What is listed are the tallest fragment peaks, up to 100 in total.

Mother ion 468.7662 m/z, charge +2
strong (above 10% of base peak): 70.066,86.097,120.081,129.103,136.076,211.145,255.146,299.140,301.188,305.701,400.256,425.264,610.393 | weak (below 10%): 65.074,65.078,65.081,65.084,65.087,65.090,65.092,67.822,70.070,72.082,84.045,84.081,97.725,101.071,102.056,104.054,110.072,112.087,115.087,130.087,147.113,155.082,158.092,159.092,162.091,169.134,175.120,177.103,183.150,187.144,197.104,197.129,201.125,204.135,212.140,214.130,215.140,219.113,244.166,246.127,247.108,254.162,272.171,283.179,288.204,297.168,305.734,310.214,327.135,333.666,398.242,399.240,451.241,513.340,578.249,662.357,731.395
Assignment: YYPLVPGK
How sure: secure
Elemental formula: C47H69N9O11
Share of listed intensity explained: 75%
Bond coverage: 6 of 7
Protein match: Calponin-homology (CH) domain-containing protein (NEMVEDRAFT_v1g239614, A7RNL3)
Neutral mass: 935.518 Da
Peptide ends: one end was not made by the enzyme
Order not shown by the fragments: none
Peak assignments:
y1 147.113
y2 204.135
y3 301.188
y4 400.256
y5 513.340
y6 610.393
y6 2+ 305.701
b2 327.135
y1-H2O 129.103
y1-NH3 130.087
y3-H2O 283.179
a2 299.140
int(PG) 155.082
int(VP-CO) 169.134
int(PL-CO) 183.150
int(VP) 197.129
int(PL) 211.145
int(PLV) 310.214
imm(P) 70.066
imm(V) 72.082
imm(K-NH3) 84.081
imm(L/I) 86.097
imm(Y) 136.076

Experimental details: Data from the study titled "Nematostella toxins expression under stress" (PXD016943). Taxonomy: Nematostella vectensis. The protease used was trypsin. Mass spectrometer: Q Exactive. Fragmentation method: HCD.